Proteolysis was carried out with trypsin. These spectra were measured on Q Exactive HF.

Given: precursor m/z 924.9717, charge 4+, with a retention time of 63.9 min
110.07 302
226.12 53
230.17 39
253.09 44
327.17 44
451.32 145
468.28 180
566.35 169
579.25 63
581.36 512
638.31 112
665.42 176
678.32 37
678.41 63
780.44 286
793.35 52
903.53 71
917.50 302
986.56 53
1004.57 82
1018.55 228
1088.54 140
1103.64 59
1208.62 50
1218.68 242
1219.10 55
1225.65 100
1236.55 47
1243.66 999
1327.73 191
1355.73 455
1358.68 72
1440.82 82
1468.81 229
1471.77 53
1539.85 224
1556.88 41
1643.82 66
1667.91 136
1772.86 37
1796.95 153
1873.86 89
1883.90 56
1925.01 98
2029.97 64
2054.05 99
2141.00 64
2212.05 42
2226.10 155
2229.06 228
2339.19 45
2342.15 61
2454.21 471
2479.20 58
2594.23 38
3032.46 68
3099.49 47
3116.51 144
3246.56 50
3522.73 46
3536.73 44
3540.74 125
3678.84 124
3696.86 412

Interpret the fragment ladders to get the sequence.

Charge 4+ and m/z 924.9717 put the neutral mass of the precursor at 3695.858 Da.

y ions, from the C-terminus, starting at water plus a proton (19.018):
y1 451.32: +432.30 = K(+304.21)
y2 566.35: +115.03 = D
y3 665.42: +99.07 = V
y4 780.44: +115.02 = D
y5 917.50: +137.06 = H
y6 1018.55: +101.05 = T
y8 1243.66: +225.11 = maybe P + Q; order not shown
y9 1358.68: +115.02 = D
y10 1471.77: +113.09 = L/I
y12 1643.82: +172.05 = maybe D + G; order not shown
y13 1772.86: +129.04 = E
y15 2029.97: +257.11 = maybe A + W, or E + Q; order not shown
y17 2229.06: +199.09 = maybe A + Q; order not shown
y18 2342.15: +113.09 = L/I
y19 2479.20: +137.05 = H
y20 2594.23: +115.03 = D
y(n) 3116.51: +522.28 = a gap that this step does not resolve
MH+ minus the last y ion: 580.35 = maybe L/I + Y, after taking off the terminal +304.21; order not shown

b series, read from the N-terminus, beginning at a proton (1.007):
b1 468.28: +467.27 = Y with the terminal +304.21
b2 581.36: +113.08 = L/I
b3 678.41: +97.05 = P
b5 903.53: +225.12 = maybe P + Q; order not shown
b6 1004.57: +101.04 = T
b7 1103.64: +99.07 = V
b8 1218.68: +115.04 = D
b9 1355.73: +137.05 = H
b10 1468.81: +113.08 = L/I
b11 1539.85: +71.04 = A
b12 1667.91: +128.06 = Q
b13 1796.95: +129.04 = E
b14 1925.01: +128.06 = Q
b15 2054.05: +129.04 = E
b17 2226.10: +172.05 = maybe D + G; order not shown
b18 2339.19: +113.09 = L/I
b19 2454.21: +115.02 = D
b(n) 3032.46: +578.25 = a gap that this step does not resolve
b(n) 3246.56: +214.10 = maybe D + V; order not shown
MH+ - H2O - last b ion: 432.29 = K(+304.21)

Combined: [TMTpro]-YLP(225.12 Da)TVDHLAQEQE(172.05 Da)LD(225.11 Da)THDVDK[TMTpro]. These steps give only the mass of each gap. Any L could be I.

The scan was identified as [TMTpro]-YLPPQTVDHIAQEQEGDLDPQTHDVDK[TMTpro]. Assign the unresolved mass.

225.12: PQ, 225.111 by calculation
172.05: GD, 172.048 by calculation
225.11: PQ, 225.111 by calculation
Total: 3695.856 Da calculated, 3695.858 Da from the precursor.

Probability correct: 0.99
Ions assigned: 1243.66 [y8], 581.36 [b2], 2454.21 [b19], 1355.73 [b9], 3696.86 [precursor], 110.07 [immonium H], 917.50 [y5], 780.44 [y4], 1218.68 [b8], 1468.81 [b10], 1018.55 [y6], 2229.06 [y17], 1539.85 [b11], 1327.73 [a9], 468.28 [b1], 665.42 [y3], 566.35 [y2], 2226.10 [b17], 1796.95 [b13], 451.32 [y1], 3116.51 [y25], 1667.91 [b12], 638.31 [PPQTVD internal], 1225.65 [y8-H2O], 2054.05 [b15], 1925.01 [b14], 1440.82 [a10], 1004.57 [b6], 1358.68 [y9], 903.53 [b5], 3032.46 [b24], 1643.82 [y12], 2141.00 [y16-NH3], 2029.97 [y15], 579.25 [PQTHD internal], 678.41 [b3], 2342.15 [y18], 1103.64 [b7], 2479.20 [y19], 1883.90 [y14-NH3], 1219.10 [b19-NH3^2+], 986.56 [b6-H2O], 1471.77 [y10], 226.12 [PQ internal], 3246.56 [b26], 3099.49 [y25-NH3], 2339.19 [b18], 327.17 [PQT internal], 253.09 [DH internal], 2212.05 [y17-NH3], 2594.23 [y20], 678.32 [PQTVDH internal], 1772.86 [y13]